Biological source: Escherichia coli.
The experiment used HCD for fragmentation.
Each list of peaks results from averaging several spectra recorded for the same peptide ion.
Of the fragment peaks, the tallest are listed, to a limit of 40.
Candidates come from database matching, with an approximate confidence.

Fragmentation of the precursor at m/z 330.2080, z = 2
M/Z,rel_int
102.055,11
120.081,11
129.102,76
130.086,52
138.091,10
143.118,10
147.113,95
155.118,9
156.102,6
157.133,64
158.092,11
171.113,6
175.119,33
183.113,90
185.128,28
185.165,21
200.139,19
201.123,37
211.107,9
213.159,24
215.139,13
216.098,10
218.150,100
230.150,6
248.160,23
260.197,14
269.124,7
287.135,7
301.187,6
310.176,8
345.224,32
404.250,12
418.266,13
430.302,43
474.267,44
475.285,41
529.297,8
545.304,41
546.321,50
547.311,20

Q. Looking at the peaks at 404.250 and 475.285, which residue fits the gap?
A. That is a gap of 71.035, so it matches alanine (A) (residue mass 71.037).

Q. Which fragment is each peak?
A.
* 147.113 = y1
* 260.197 = y2
* 404.250 = y4
* 475.285 = y5
* 546.321 = y6
* 185.128 = b2
* 129.102 = y1-H2O
* 130.086 = y1-NH3
* 529.297 = y6-NH3
* 157.133 = a2
* 216.098 = AGS internal
* 287.135 = AAGS internal

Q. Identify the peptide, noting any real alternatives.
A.
1. LAAGSLK (99%)

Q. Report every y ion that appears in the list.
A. y1, y2, y4, y5 and y6.

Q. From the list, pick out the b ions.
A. b2.

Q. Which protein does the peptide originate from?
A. Alanine--tRNA ligase (alaS, P00957), residues 537 to 543.